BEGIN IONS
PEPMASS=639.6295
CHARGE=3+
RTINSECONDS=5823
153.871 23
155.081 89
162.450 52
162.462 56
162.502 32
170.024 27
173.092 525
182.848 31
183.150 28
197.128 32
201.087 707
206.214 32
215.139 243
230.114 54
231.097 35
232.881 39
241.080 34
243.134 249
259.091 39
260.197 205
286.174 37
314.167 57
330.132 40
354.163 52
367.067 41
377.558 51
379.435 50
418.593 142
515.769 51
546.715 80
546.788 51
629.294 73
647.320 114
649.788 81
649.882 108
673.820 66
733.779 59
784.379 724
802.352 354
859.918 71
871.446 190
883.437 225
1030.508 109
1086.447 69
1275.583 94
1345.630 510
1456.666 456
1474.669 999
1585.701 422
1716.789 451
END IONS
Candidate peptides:
* AELEEAEDFVHEEELK 99%
Chemical formula: C83H125N19O33 | Mass error: -1.1 ppm | Matched intensity: 79% | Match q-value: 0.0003 | Protein: LOW QUALITY PROTEIN: microtubule-associated protein 1A-like (LOC113051363, A0A6P6KFF7) | Neutral mass: 1915.867 Da | Residues whose order the peaks leave open: A1-E2, A6-D8, L15-K16
Explained peaks: 260.197 = y2; 647.320 = y5; 784.379 = y6; 883.437 = y7; 1030.508 = y8; 515.769 = y8²⁺; 1345.630 = y11; 1474.669 = y12; 802.352 = y13²⁺; 1716.789 = y14; 201.087 = b2; 314.167 = b3; 629.294 = y10-NH3²⁺; 1456.666 = y12-H2O; 1585.701 = y13-H2O; 173.092 = a2; 286.174 = a3; 215.139 = internal-EL-CO; 231.097 = internal-EE-CO; 241.080 = internal-EE-H2O; 243.134 = internal-EL; 259.091 = internal-EE

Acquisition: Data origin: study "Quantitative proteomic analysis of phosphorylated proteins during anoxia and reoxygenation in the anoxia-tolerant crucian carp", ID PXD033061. In terms of species, the sample is from Carassius carassius. Cleavage enzyme: trypsin. MS used: Q Exactive.